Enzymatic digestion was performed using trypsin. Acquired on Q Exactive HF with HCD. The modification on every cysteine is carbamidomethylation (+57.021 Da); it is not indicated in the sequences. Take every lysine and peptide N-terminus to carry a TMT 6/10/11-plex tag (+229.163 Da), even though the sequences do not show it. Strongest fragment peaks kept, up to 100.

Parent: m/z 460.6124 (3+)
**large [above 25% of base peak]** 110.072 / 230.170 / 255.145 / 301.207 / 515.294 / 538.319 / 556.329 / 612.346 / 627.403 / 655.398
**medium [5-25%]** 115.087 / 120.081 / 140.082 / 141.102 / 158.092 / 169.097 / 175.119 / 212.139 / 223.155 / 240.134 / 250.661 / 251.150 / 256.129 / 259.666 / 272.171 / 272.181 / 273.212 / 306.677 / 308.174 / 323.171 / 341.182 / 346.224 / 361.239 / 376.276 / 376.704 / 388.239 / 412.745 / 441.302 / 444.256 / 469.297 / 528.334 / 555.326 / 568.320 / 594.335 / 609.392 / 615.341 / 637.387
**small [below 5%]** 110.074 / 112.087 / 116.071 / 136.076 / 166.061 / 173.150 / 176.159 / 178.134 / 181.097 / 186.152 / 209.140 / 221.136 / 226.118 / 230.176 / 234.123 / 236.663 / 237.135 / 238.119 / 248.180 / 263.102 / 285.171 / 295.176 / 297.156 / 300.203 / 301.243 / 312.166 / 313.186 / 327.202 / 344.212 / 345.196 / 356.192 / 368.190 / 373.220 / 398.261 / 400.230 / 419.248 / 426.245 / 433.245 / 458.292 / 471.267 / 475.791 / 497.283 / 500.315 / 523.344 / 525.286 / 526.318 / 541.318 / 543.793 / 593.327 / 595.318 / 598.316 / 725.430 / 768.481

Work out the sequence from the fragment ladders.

For precursor m/z 460.6124 and charge 3+: neutral mass 1378.815 Da.

In the y series, reading runs from the C-terminus and begins at water plus a proton (19.018):
y1 175.119: +156.101 = R
y2 272.171: +97.052 = P
y3 373.220: +101.049 = T
y4 444.256: +71.036 = A
y5 515.294: +71.038 = A
y6 612.346: +97.052 = P
y7 725.430: +113.084 = L/I
Mass difference, last y ion to MH+: 654.39 = a gap, left open

Start at 1.007 (a proton) and follow the b series from the N-terminus:
b1 301.207: +300.200 = A with the terminal +229.16
b2 398.261: +97.054 = P
b3 469.297: +71.036 = A
b4 556.329: +87.032 = S
b5 655.398: +99.069 = V
b6 768.481: +113.083 = L/I

The peptide APASVLPAATPR is the match, with a theoretical mass of 1378.814 Da. Telling L from I takes more than these masses.

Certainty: secure
Assignments:
* 175.12 = y1
* 272.17 = y2
* 373.22 = y3
* 444.26 = y4
* 515.29 = y5
* 612.35 = y6
* 306.68 = y6++
* 725.43 = y7
* 301.21 = b1
* 398.26 = b2
* 469.30 = b3
* 556.33 = b4
* 655.40 = b5
* 768.48 = b6
* 158.09 = y1-NH3
* 255.15 = y2-NH3
* 356.19 = y3-NH3
* 426.25 = y4-H2O
* 497.28 = y5-H2O
* 594.34 = y6-H2O
* 595.32 = y6-NH3
* 538.32 = b4-H2O
* 637.39 = b5-H2O
* 273.21 = a1
* 441.30 = a3
* 528.33 = a4
* 627.40 = a5
* 141.10 = PA-CO internal
* 169.10 = PA internal
* 238.12 = PAS-H2O internal
* 240.13 = PAA internal
* 256.13 = PAS internal
* 341.18 = PAAT internal
* 112.09 = Imm-R-NH3
* 230.17 = tag ion